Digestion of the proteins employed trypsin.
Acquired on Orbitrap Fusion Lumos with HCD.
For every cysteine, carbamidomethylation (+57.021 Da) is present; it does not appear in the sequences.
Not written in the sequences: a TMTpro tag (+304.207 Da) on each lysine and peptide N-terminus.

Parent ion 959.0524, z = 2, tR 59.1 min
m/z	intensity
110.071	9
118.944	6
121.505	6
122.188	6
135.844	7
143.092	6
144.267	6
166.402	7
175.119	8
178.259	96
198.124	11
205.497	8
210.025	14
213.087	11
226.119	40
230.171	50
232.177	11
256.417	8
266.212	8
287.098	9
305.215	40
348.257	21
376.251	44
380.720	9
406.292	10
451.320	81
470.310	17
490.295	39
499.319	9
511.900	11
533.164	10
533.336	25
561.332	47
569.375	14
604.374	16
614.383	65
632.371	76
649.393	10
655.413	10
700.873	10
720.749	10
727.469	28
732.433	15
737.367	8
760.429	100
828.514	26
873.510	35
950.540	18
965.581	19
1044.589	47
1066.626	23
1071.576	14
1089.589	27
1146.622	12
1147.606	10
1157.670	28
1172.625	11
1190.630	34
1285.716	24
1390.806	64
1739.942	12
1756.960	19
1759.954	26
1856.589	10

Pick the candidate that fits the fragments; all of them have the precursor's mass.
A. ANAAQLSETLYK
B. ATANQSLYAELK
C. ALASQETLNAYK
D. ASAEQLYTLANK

Option A: ANAAQLSETLYK. b and y ions matched: 15 for A, 2 for B, 3 for C and 2 for D.

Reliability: high, 99%
Peaks accounted for: 760.43 is b5; 451.32 is y1; 632.37 is b4; 614.38 is y2; 1044.59 is y6; 561.33 is b3; 376.25 is b1; 305.22 is cleaved tag; 490.30 is b2; 873.51 is b6; 1190.63 is b9; 727.47 is y3; 1157.67 is y7; 1089.59 is b8; 828.51 is y4; 533.34 is a3; 1285.72 is y8; 348.26 is a1; 950.54 is prec-NH3++; 604.37 is a4; 732.43 is a5; 1071.58 is b8-H2O; 1172.63 is b9-H2O